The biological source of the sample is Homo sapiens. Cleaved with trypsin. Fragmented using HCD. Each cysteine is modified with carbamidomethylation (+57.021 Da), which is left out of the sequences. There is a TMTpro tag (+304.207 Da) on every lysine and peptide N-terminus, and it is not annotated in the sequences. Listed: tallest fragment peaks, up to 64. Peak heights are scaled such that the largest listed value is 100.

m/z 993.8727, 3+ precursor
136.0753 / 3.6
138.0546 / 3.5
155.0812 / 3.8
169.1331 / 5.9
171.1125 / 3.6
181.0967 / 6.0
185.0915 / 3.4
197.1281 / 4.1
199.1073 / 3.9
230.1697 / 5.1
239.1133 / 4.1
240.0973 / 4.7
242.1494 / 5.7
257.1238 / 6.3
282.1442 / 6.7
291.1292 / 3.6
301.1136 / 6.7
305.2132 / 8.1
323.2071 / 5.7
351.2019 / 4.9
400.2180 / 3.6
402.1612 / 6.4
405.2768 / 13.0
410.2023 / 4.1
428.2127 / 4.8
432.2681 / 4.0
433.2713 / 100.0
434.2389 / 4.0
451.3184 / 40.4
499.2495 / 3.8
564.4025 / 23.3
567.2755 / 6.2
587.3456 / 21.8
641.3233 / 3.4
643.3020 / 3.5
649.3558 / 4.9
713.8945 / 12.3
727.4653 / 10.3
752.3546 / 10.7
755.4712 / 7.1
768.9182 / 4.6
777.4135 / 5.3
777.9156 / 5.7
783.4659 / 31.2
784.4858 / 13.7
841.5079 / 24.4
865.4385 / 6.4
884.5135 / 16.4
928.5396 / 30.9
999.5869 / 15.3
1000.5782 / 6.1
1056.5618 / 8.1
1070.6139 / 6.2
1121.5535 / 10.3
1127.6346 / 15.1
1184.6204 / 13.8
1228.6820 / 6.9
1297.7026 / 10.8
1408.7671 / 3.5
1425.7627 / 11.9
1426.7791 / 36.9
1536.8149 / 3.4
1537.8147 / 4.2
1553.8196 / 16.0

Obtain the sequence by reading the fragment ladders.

At charge 3+, a precursor m/z of 993.8727 gives a neutral mass of 2978.596 Da.

Starting from water plus a proton (19.018), the y series reads from the C-terminus:
y1 451.3184: +432.3006 = K(+304.21)
y2 564.4025: +113.0841 = L/I
y3 727.4653: +163.0628 = Y
y4 784.4858: +57.0205 = G
y5 841.5079: +57.0221 = G
y6 928.5396: +87.0317 = S
y8 1070.6139: +142.0743 = a gap consistent with A + A
y9 1127.6346: +57.0207 = G
y10 1228.6820: +101.0474 = T
y12 1426.7791: +198.0971 = a mass that would fit P + T
The whole peptide (MH+) lies 1552.82 above the last y ion, matching a gap that this step does not resolve

Series: b; read from: N-terminus; start: a proton (1.007):
b1 433.2713: +432.2640 = Q with the terminal +304.21
b3 587.3456: +154.0743 = a mass that would fit G + P
b5 783.4659: +196.1203 = a mass that would fit P + V
b6 884.5135: +101.0476 = T
b8 1056.5618: +172.0483 = a mass that would fit D + G
b9 1184.6204: +128.0586 = Q
b10 1297.7026: +113.0822 = L/I
b11 1425.7627: +128.0601 = Q
b12 1553.8196: +128.0569 = Q

So far the sequence reads Q[gap 154.0743][gap 196.1203]T[gap 172.0483]QLQQ[gap 198.0971]TG[gap 142.0743]SGGYLK, with masses in place of the unread parts. L = Leu or Ile.

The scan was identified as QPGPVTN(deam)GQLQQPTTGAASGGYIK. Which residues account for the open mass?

PG weighs 154.074, for the gap of 154.0743.
PV weighs 196.121, for the gap of 196.1203.
N(deam)G weighs 172.048, for the gap of 172.0483.
PT weighs 198.100, for the gap of 198.0971.
AA weighs 142.074, for the gap of 142.0743.
The whole peptide comes to 2978.596 Da, against 2978.596 measured.

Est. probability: 95%
Matched peaks:
m/z 433.2713: b1
m/z 451.3184: y1
m/z 1426.7791: y12
m/z 783.4659: b5
m/z 928.5396: y6
m/z 841.5079: y5
m/z 564.4025: y2
m/z 587.3456: b3
m/z 884.5135: b6
m/z 1553.8196: b12
m/z 1127.6346: y9
m/z 1184.6204: b9
m/z 784.4858: y4
m/z 405.2768: a1
m/z 713.8945: y12++
m/z 1425.7627: b11
m/z 1297.7026: b10
m/z 727.4653: y3
m/z 305.2132: whole tag
m/z 1056.5618: b8
m/z 755.4712: a5
m/z 1228.6820: y10
m/z 301.1136: internal N(deam)GQ
m/z 402.1612: internal TN(deam)GQ
m/z 257.1238: internal QQ
m/z 567.2755: internal PGPVTN(deam)
m/z 1070.6139: y8
m/z 181.0967: internal PT-H2O
m/z 169.1331: internal PV-CO
m/z 242.1494: internal QL
m/z 351.2019: internal PGPV
m/z 428.2127: internal QPTT
m/z 768.9182: y13-H2O++
m/z 1537.8147: y13-NH3
m/z 197.1281: internal PV
m/z 199.1073: internal PT
m/z 155.0812: internal PG
m/z 499.2495: internal PTTGAA
m/z 171.1125: internal PT-CO
m/z 136.0753: imm. Y